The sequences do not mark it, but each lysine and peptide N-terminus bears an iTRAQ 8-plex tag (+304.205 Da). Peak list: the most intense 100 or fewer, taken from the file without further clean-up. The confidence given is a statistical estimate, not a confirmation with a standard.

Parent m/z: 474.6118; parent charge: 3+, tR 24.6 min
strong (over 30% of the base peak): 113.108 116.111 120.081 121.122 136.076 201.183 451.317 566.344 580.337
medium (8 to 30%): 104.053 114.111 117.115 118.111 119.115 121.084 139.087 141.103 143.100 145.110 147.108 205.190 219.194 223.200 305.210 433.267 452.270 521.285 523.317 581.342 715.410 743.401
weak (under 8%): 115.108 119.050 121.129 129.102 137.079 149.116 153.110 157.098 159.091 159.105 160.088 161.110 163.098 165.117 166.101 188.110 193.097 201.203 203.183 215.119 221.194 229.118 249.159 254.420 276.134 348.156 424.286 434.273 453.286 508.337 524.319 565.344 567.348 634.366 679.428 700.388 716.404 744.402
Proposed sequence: FAGYIDK (0.99)
Mass error: -2.8 ppm
Intensity explained: 63%
Bond coverage: 5 of 6
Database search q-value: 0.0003
Organism: Acanthochromis polyacanthus
Observed mass: 1420.814 Da
Order not shown by the fragments: F1-A2
Ion assignments: reporter at 113.108 | reporter at 114.111 | reporter at 115.108 | reporter at 116.111 | reporter at 117.115 | reporter at 118.111 | reporter at 119.115 | reporter at 121.122 | immonium Y at 136.076 | immonium Y isotope at 137.079 | int ID at 229.118 | tag ion at 305.210 | a1 at 424.286 | y1 at 451.317 | b2 at 523.317 | b2 isotope at 524.319 | y2 at 566.344 | y2 isotope at 567.348 | b3 at 580.337 | b3 isotope at 581.342 | y3 at 679.428 | a4 at 715.410 | b4 at 743.401 | b4 isotope at 744.402

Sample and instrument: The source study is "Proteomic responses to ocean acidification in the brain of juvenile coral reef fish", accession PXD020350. In terms of species, the sample is from Acanthochromis polyacanthus. The sample: material: whole brain; time: juvenile, 5 weeks old; extract: protein, tryptic peptides, SCX fractionated; mixed channels: control and elevated CO2 (short-term, long-term, inter-generational) for sensitive and tolerant parental phenotypes. Proteolysis was carried out with trypsin. Instrument for these spectra: Q Exactive HF.